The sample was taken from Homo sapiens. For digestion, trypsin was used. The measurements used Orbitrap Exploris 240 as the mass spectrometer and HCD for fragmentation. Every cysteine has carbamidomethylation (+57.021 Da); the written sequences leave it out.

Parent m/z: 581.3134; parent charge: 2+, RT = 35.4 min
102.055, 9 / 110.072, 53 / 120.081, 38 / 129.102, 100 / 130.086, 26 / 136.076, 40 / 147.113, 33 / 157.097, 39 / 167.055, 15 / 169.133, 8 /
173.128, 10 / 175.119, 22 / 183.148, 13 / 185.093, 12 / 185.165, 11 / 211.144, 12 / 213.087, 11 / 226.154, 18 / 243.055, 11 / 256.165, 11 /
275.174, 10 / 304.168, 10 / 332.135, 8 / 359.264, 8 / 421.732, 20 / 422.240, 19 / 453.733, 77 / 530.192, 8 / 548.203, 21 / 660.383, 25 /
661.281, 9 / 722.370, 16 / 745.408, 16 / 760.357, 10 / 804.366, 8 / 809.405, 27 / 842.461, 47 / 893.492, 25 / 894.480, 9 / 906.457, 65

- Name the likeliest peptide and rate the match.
  VGVPSTM(+15.99)DLVK
Estimated confidence: very strong, 99%

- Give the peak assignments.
  m/z 129.102: a2
m/z 453.733: y8 2+
m/z 906.457: y8
m/z 842.461: y8-CH4SO
m/z 157.097: b2
m/z 147.113: y1
m/z 809.405: y7
m/z 130.086: y1-NH3
m/z 548.203: int PSTM(+15.99)D
m/z 421.732: y8-CH4SO 2+
m/z 422.240: b5-H2O
m/z 745.408: y7-CH4SO
m/z 722.370: y6
m/z 185.093: int PS
m/z 256.165: b3
m/z 661.281: int PSTM(+15.99)DL
m/z 359.264: y3

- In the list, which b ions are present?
  b2 and b3.